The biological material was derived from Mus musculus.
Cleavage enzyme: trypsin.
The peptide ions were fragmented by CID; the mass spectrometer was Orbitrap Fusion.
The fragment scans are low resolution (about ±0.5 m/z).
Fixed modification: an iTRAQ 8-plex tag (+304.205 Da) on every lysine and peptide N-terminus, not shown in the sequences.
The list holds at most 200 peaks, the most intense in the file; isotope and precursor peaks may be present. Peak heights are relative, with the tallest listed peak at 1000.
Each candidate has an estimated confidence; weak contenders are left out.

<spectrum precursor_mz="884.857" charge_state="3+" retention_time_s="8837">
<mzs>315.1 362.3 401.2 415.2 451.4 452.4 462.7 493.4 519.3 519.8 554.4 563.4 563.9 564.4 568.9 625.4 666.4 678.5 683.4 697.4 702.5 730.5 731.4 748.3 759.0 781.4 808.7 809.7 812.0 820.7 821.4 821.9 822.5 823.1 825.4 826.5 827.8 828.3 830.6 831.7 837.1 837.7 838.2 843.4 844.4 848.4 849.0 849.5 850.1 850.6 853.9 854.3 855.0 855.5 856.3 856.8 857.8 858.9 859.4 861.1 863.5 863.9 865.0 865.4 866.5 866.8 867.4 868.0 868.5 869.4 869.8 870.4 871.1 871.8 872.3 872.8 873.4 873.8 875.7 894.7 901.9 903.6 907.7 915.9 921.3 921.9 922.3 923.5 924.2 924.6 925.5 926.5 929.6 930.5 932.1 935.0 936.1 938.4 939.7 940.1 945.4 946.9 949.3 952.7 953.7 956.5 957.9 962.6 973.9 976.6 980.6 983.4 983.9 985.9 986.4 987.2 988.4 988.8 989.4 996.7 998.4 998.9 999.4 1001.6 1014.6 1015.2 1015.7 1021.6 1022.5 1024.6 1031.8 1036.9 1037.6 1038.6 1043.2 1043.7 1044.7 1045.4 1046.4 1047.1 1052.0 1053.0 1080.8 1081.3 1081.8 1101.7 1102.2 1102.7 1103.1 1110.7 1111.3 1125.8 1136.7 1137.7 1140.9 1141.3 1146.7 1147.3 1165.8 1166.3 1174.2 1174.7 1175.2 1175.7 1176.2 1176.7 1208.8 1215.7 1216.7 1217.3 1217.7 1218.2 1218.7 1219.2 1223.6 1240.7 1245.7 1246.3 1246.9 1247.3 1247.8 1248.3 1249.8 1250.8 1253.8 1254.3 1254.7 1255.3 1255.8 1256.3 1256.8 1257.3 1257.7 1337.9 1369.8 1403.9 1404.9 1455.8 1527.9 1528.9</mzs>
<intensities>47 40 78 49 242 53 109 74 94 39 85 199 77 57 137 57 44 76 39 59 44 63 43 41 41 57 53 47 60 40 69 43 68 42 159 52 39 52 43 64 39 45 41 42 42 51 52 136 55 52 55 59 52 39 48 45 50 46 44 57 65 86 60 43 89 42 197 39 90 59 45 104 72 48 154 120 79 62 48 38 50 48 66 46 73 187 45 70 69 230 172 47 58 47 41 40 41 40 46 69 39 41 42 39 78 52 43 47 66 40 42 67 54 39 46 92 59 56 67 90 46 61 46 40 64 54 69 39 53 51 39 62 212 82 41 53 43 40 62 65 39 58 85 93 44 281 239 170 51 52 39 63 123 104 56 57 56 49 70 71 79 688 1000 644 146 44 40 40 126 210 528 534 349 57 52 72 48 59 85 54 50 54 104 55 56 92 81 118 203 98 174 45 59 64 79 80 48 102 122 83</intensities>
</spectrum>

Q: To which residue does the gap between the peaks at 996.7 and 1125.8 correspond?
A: Between the peaks lies a gap of 129.1, matching glutamate (E), for which the residue mass is 129.0.

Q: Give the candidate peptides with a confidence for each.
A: GMGGAFVLVLYDEIKK
Probability correct: 99%
Close rivals: nothing close

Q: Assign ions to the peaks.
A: 362.3 [b1] | 451.4 [y1] | 452.4 [y1 M+1] | 493.4 [b2] | 519.3 [b8^2+] | 563.4 [y4^2+] | 568.9 [b9^2+] | 678.5 [b5] | 825.4 [b6] | 826.5 [b6 M+1] | 924.6 [b7] | 925.5 [b7 M+1] | 996.7 [y3] | 1037.6 [b8] | 1038.6 [b8 M+1] | 1080.8 [y14^2+] | 1101.7 [b15^2+] | 1125.8 [y4] | 1136.7 [b9] | 1137.7 [b9 M+1] | 1240.7 [y5] | 1249.8 [b10] | 1250.8 [b10 M+1] | 1403.9 [y6] | 1404.9 [y6 M+1] | 1527.9 [b12] | 1528.9 [b12 M+1]

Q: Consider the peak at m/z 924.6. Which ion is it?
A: What appears at m/z 924.6 is b7, namely the first 7 residues (GMGGAFV), charge 1+.

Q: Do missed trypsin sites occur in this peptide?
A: It contains 1, located after K15.

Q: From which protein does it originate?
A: ADP/ATP translocase 1 (Slc25a4, P48962), residues 281 to 296; number of other genes with the same peptide: 1.